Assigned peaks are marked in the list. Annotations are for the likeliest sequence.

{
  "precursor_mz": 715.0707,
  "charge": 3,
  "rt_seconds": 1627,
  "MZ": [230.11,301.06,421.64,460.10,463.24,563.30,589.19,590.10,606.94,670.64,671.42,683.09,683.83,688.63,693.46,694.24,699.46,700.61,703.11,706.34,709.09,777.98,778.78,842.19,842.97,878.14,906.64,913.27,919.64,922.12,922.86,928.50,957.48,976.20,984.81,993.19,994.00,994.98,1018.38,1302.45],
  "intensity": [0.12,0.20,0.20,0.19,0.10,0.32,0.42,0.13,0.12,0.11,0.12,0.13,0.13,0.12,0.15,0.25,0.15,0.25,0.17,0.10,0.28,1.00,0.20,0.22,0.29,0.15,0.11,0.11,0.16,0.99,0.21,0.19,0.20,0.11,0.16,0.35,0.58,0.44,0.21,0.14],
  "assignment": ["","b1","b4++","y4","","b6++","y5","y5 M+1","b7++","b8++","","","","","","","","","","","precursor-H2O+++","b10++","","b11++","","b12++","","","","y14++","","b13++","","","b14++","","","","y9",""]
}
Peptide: [+229.1629]-APSK[+229.1629]PWSQVDEATIR [firm, 99%]
Molecular formula: C90[13C]8H157N23[15N]2O28
Calculated monoisotopic mass: 2142.1839 Da
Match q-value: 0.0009
Neutral mass: 2142.190 Da
Residues the ladder does not order: P2-K4, P5-W6, V9-D10

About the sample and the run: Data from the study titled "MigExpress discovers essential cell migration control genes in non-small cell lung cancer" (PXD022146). The sample material stems from Homo sapiens. Recorded for this sample: material: cultured cells (cell lysate); medium: RPMI with 10% FBS. For digestion, trypsin was used. Fragment spectra were generated by CID and measured on Orbitrap Fusion Lumos. Expect fragment mass errors of up to 0.5 m/z.